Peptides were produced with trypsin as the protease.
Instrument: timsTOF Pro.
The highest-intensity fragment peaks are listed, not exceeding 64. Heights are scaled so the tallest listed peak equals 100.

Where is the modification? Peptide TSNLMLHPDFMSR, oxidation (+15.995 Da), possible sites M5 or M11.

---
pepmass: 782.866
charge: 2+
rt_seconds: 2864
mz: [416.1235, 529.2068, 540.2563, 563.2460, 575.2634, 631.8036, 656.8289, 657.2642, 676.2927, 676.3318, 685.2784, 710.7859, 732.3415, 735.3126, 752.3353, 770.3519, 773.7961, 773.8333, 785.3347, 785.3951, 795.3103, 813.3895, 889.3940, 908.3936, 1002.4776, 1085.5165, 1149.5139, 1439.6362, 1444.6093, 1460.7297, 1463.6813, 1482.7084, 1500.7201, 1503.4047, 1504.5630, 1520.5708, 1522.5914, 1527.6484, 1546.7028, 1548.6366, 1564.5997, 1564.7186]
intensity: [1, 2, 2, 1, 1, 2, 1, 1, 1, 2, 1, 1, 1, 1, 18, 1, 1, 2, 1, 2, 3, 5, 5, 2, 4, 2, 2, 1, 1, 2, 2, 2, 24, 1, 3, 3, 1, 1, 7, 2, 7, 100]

site: M5 | peptide: TSNLM(ox)LHPDFMSR. When tested against y6 at 752.3353, b7 at 813.3895 and y7 at 889.3940, the placement at M5 holds and the placement at M11 does not.

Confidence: very strong, 99%
Annotated peaks:
540.26 y4
563.25 b5
575.26 y9++
631.80 y10++
676.33 b6
732.34 y12++
735.31 y6-NH3
752.34 y6
785.40 a7
813.39 b7
889.39 y7
1002.48 y8
1085.52 y9-CH4SO
1149.51 y9
1463.68 y12
1564.72 p